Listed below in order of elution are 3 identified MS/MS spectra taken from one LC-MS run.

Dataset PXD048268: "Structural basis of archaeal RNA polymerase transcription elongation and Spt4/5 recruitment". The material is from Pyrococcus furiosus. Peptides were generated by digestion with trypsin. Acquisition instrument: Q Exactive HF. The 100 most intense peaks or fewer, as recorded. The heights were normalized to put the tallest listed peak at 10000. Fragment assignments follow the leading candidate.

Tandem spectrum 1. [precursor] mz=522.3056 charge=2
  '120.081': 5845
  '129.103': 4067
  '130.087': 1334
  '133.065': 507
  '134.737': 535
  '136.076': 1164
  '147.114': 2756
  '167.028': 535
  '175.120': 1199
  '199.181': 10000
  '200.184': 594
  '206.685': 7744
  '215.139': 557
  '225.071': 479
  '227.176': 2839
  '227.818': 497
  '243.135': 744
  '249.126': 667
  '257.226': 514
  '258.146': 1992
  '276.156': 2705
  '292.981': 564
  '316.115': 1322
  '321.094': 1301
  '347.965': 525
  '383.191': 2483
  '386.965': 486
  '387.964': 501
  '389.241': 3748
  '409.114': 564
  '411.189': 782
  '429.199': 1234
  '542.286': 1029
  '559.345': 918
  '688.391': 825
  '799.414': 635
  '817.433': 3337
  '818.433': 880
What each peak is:
y1 +K 147.11
y2 +E 276.16
y3 +I 389.24
y5 +GI 559.35
y6 +E 688.39
y7 +E 817.43
b2 +LL 227.18
b5 +EEG 542.29
y1-H2O 129.10
y1-NH3 130.09
y2-H2O 258.15
a2 199.18
internal LE-CO 215.14
internal LE 243.14
internal EEG 316.12
internal LEEG 429.20
a2 iso1 200.18
y7 iso1 818.43
Ranked matches:
1. LLEEGIIEK	confident, 99%
Modifications: none | Precursor mass error: +5.4 ppm | Backbone bonds with an ion: 7 of 8 | Protein: Uncharacterized HTH-type transcriptional regulator PF0250 (PF0250, Q8U445) | Order not fixed by the main ion series: none

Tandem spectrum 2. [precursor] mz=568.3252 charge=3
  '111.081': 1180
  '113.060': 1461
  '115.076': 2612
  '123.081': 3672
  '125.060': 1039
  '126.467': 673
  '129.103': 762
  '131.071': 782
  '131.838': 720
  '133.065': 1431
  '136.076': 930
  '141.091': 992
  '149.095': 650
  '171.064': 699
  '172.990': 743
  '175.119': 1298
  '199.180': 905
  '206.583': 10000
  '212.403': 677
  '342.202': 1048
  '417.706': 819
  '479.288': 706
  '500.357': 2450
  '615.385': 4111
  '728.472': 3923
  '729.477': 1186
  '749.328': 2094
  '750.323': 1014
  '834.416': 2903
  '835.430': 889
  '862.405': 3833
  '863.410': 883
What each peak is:
y1 +R 175.12
y4 +LIV 500.36
y5 +D 615.39
y6 +L 728.47
b7 749.33
b8 +I 862.41
a8 834.42
internal ILD 342.20
Imm-Y 136.08
y6 iso1 729.48
b8 iso1 863.41
Ranked matches:
1. AYGREDGIILDLIVR	probable, 90%
Modifications: none | Precursor mass error: +7.3 ppm | Backbone bonds with an ion: 6 of 14 | Order not fixed by the main ion series: A1-G7, L12-V14

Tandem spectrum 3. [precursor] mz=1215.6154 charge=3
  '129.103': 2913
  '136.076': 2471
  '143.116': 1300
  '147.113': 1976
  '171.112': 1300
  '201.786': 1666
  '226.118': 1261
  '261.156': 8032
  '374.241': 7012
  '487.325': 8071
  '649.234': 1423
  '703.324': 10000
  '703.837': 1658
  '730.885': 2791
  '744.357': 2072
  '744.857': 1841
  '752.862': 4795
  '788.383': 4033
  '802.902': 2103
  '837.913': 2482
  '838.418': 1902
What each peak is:
y1 +K 147.11
y2 +N 261.16
y3 +I 374.24
y4 +I 487.33
b2 +AV 171.11
b13^2+ 703.32
b14^2+ +V 752.86
b16^2+ +VA 837.91
y1-H2O 129.10
b14-NH3^2+ 744.36
a2 143.12
internal PAG 226.12
Imm-Y 136.08
b14-NH3^2+ iso1 744.86
b16^2+ iso1 838.42
Ranked matches:
1. AVGYEDRPAGQNFVVAVLAYQGYNM(+15.99)EDAIIINK	probable, 90%
Modifications: oxidation on M25 | Precursor mass error: +7.2 ppm | Backbone bonds with an ion: 8 of 32 | Protein: DNA-directed RNA polymerase subunit beta (PF1564, Q8U0M3) | Order not fixed by the main ion series: A1-V2, G3-F13, V15-A16, V17-I29